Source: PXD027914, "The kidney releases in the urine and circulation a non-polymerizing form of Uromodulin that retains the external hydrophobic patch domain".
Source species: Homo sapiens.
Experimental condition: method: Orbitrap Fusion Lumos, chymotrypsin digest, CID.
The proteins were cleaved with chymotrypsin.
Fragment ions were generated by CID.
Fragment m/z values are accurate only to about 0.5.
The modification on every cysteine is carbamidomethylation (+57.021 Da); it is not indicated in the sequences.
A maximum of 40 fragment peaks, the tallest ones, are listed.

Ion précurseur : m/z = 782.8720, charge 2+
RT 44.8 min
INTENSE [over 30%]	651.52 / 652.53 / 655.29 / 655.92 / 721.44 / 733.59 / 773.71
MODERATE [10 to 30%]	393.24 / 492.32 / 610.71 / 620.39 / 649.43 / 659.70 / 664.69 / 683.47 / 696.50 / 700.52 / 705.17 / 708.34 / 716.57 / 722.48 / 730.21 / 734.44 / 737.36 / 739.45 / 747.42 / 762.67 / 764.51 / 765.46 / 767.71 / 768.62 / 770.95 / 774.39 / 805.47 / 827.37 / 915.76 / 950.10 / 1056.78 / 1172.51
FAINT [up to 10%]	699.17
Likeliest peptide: NTANDDNVTQVRAF (strong, 90%)
Modified residues: none; Chemical formula: C64H101N21O25; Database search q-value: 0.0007; Organism: Homo sapiens; Precursor neutral mass: 1563.729 Da; Order not shown by the fragments: N1-V8, R12-A13
Peak assignments: 393.24 (y3), 492.32 (y4), 620.39 (y5), 721.44 (y6), 1172.51 (b11), 700.52 (b13^2), 827.37 (b8-NH3), 773.71 (parent-H2O^2), 722.48 (y6 iso1)